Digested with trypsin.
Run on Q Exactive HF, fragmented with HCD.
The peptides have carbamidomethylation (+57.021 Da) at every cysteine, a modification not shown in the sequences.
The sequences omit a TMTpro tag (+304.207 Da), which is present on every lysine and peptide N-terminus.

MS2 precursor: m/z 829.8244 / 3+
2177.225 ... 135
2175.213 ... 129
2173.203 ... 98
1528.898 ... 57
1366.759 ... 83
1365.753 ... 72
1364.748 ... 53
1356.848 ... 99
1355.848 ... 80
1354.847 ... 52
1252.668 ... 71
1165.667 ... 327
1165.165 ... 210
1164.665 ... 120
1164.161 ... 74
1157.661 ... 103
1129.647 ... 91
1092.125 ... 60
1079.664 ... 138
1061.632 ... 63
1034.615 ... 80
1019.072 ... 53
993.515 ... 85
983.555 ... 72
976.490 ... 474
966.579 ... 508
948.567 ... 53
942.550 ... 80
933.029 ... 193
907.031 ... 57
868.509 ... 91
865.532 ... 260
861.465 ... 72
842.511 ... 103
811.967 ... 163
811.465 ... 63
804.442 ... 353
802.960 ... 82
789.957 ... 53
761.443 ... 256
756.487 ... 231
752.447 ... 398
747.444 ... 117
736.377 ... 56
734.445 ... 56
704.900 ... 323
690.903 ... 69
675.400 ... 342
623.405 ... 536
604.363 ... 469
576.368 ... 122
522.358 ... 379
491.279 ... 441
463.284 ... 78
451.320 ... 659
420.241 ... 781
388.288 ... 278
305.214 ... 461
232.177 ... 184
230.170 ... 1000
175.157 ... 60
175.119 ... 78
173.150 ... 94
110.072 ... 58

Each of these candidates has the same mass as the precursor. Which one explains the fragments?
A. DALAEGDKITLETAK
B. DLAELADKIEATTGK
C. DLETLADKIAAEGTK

A, namely DALAEGDKITLETAK. Matched b and y ions by option: 26 for A, 6 for B and 4 for C.

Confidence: confident
Marked peaks: [(420.24, "b1"), (451.32, "y1"), (623.41, "y3"), (966.58, "y6"), (976.49, "b7"), (604.36, "b3"), (305.21, "intact tag"), (491.28, "b2"), (752.45, "y4"), (522.36, "y2"), (804.44, "b5"), (675.40, "b4"), (704.90, "b8++"), (865.53, "y5"), (761.44, "b9++"), (756.49, "y8++"), (933.03, "b12++"), (811.97, "b10++"), (1079.66, "y7"), (576.37, "a3"), (842.51, "y10++"), (868.51, "b11++"), (802.96, "b10-H2O++"), (1034.62, "y14++"), (942.55, "y12++"), (463.28, "a2"), (983.56, "b13++"), (861.47, "b6"), (907.03, "y11++"), (1019.07, "b14++"), (948.57, "y6-H2O")]